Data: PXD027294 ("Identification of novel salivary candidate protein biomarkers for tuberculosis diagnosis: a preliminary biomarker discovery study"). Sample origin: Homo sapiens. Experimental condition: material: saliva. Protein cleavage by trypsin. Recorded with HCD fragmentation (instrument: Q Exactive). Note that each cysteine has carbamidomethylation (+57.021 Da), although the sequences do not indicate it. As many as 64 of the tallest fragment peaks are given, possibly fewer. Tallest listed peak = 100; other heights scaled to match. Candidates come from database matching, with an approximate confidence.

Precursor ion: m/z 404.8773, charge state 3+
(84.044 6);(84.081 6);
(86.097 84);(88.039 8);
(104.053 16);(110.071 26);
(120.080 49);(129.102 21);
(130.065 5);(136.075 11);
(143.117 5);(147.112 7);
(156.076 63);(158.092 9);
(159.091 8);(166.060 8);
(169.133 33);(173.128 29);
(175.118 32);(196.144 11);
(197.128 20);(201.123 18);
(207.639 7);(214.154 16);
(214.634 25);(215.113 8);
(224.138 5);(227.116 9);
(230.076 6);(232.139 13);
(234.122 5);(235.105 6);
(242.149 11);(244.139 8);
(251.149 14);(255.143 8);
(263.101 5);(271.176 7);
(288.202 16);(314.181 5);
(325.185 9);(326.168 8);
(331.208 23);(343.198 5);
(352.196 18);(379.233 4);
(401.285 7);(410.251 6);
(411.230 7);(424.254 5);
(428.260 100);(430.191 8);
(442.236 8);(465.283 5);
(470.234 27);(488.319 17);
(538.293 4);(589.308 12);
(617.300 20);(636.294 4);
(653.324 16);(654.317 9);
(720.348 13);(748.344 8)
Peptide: SRPEFMLPVH, probability 99%
Mods: none | Cleavages seen: 7 of 9 | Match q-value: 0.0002 | Protein match: Glycogen phosphorylase, liver form (PYGL, P06737) | Protein positions: 193-202 | Organism: Homo sapiens | Cleavage: one end was not made by the enzyme
Assigned peaks:
* 84.044 = immonium E-H2O
* 86.097 = immonium L/I
* 104.053 = immonium M
* 110.071 = immonium H
* 120.080 = immonium F
* 156.076 = y1+
* 227.116 = b2-NH3+
* 244.139 = b2+
* 255.143 = y2+
* 352.196 = y3+
* 442.236 = a4+
* 465.283 = y4+
* 470.234 = b4+
* 589.308 = a5+
* 617.300 = b5+
* 720.348 = a6+
* 748.344 = b6+